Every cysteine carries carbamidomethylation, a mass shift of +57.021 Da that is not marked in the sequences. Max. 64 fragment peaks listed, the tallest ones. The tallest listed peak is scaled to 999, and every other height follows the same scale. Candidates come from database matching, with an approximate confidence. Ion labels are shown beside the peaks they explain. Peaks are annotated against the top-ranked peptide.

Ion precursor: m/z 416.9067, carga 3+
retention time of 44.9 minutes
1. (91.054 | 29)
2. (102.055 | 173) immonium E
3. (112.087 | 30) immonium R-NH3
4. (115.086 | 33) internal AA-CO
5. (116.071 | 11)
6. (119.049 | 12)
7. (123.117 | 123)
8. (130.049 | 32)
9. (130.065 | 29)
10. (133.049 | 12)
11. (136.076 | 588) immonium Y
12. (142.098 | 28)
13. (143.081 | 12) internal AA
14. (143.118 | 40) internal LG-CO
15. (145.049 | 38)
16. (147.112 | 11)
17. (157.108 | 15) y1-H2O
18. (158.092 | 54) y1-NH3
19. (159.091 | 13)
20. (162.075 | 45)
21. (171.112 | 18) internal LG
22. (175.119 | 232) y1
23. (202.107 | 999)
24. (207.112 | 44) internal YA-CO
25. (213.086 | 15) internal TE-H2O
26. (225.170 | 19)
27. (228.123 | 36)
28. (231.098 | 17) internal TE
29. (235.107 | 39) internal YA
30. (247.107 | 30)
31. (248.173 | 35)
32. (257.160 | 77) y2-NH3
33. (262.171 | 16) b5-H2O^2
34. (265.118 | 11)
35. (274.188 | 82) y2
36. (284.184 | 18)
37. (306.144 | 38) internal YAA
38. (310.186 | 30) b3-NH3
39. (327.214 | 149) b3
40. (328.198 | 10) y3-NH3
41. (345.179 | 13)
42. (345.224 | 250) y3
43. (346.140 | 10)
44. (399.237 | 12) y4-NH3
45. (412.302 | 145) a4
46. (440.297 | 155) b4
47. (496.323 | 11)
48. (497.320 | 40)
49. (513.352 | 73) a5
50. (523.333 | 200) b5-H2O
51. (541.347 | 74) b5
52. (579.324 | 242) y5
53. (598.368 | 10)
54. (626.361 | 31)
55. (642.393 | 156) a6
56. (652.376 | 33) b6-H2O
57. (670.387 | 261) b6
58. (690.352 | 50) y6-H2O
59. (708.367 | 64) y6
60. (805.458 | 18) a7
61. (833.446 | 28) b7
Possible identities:
- RLGLTEYAAVR (0.99)
Monoisotopic mass: 1247.6986 Da | Bond coverage: 8 of 10 | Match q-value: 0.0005 | From protein: Arginine kinase (DPMN_045310, A0A9D4I1A3) | Residues: 735-745 | Precursor neutral mass: 1247.698 Da | Order not shown by the fragments: R1-G3

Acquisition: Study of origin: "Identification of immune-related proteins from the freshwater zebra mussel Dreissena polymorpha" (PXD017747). The sample analysed here came from Dreissena polymorpha. Proteolytic enzyme: trypsin. The spectra were recorded on Q Exactive HF.